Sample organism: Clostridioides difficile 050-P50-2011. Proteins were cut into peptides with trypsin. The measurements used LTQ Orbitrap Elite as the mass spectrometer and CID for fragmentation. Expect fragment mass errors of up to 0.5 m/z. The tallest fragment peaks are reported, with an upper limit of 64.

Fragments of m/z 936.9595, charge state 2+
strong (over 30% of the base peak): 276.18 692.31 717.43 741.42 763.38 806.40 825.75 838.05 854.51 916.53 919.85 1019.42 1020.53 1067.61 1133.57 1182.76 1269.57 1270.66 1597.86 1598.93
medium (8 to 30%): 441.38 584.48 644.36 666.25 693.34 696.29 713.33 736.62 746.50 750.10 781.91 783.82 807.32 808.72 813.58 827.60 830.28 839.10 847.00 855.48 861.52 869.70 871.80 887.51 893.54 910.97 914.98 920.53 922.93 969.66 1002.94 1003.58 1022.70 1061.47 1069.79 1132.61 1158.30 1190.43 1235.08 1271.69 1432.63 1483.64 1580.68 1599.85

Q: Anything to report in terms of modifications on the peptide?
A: None to report.

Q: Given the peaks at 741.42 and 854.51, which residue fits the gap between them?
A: The gap amounts to 113.09; the matching residue is leucine or isoleucine (L/I) at residue mass 113.08.

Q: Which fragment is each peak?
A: 276.18 y2+ +TR, 692.31 y6+, 806.40 y7+ +N, 1019.42 y9+ +NV, 1132.61 y10+ +L, 1269.57 y11+ +H, 1432.63 y12+ +Y, 838.05 y14++ +LE, 441.38 b4+, 741.42 b6+ +YH, 854.51 b7+ +L, 1067.61 b9+ +NV, 1597.86 b14+, 1580.68 b14-NH3+, 713.33 a6+, 887.51 y15++ or y8-H2O+, 807.32 y7+ M+1, 855.48 b7+ M+1, 1020.53 y9+ M+1, 1598.93 b14+ M+1

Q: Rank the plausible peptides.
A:
  VVLEYHLNVNGEDDTR	almost certain, 99%

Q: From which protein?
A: Magnesium-transporting ATPase, P-type 1 (mgtA_1, A0AAX3GZ15), residues 377 to 392; it is shared, with other genes numbering 2.

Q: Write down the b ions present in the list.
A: b4, b6, b7, b9 and b14.